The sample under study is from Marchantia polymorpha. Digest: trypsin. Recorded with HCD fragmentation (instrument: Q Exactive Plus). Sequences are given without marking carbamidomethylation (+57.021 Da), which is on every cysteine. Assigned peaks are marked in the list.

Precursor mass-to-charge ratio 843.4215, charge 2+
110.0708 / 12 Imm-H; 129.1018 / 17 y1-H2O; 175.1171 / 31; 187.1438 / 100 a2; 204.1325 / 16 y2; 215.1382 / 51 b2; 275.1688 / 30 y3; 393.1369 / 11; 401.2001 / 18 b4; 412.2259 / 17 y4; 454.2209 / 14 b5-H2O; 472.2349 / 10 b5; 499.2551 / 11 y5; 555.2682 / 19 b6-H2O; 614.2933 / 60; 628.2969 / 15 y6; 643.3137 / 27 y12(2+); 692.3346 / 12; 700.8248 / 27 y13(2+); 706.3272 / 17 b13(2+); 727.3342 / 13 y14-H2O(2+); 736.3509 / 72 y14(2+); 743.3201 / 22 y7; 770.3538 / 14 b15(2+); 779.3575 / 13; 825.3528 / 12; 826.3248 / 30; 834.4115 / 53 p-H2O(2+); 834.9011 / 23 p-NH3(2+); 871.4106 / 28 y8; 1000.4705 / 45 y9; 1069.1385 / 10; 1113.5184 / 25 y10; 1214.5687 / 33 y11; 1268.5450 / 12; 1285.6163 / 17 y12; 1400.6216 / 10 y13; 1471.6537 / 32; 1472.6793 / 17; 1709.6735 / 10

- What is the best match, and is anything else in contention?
  TIADATIEKDESHAGK
Confidence in the match: firm